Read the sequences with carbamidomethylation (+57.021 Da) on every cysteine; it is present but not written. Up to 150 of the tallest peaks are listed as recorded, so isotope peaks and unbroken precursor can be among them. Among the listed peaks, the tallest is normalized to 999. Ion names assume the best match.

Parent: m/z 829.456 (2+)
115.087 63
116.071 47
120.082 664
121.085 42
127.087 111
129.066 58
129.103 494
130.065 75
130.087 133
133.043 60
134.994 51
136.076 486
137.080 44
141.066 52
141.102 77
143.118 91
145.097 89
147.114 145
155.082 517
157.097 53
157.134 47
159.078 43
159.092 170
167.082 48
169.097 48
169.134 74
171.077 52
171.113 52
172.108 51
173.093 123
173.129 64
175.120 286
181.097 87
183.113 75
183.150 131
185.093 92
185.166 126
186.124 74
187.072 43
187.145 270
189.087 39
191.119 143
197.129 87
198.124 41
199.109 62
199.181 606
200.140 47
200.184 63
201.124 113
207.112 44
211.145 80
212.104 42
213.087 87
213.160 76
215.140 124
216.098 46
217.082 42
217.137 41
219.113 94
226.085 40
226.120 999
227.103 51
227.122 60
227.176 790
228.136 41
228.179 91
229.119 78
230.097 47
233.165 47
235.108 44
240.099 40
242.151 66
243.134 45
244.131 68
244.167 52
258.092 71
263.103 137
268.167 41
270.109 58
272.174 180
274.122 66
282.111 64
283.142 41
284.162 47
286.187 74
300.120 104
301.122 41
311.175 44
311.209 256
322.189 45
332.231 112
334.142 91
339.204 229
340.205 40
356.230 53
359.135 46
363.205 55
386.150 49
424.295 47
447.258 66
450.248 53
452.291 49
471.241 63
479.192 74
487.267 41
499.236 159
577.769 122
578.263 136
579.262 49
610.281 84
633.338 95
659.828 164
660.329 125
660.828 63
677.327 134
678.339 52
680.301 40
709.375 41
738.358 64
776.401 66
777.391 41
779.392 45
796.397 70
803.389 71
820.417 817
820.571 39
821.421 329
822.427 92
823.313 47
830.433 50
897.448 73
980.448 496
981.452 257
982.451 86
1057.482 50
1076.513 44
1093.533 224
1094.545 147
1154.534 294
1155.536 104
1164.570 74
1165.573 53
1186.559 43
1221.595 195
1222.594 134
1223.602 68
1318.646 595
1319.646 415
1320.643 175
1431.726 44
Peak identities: 120.082 immonium F, 121.085 immonium F isotope, 133.043 immonium C(cam), 175.120 y1, 199.181 a2, 200.184 a2 isotope, 226.120 internal PGA, 227.122 internal PGA isotope, 227.176 b2, 228.179 b2 isotope, 242.151 internal GAL, 268.167 internal LPG, 322.189 y2, 339.204 internal LPGA, 340.205 internal LPGA isotope, 450.248 y3, 499.236 internal PLCQ, 610.281 y4, 659.828 y11 2+, 660.329 y11 2+ isotope, 660.828 y11 2+ 2nd isotope, 803.389 y6-NH3, 820.417 y6, 821.421 y6 isotope, 822.427 y6 2nd isotope, 980.448 y7, 981.452 y7 isotope, 982.451 y7 2nd isotope, 1076.513 y8-NH3, 1093.533 y8, 1094.545 y8 isotope, 1164.570 y9, 1165.573 y9 isotope, 1221.595 y10, 1222.594 y10 isotope, 1223.602 y10 2nd isotope, 1318.646 y11, 1319.646 y11 isotope, 1320.643 y11 2nd isotope, 1431.726 y12
Peptide: ILLPGALCPLCQFR (prob. 0.99)
Modifications: only the fixed ones | Chemical formula: C75H124N20O18S2 | Backbone bonds with an ion: 11 of 13 | Observed mass: 1656.897 Da | Order taken from the database: P9-L10

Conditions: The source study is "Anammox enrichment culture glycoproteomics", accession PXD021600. Species listed for the study: Candidatus Kuenenia stuttgartensis and Candidatus Brocadia sapporoensis. Sample conditions: material: enrichment culture biomass. Proteins were proteolysed with trypsin. Acquisition details: instrument Q Exactive, fragmentation HCD.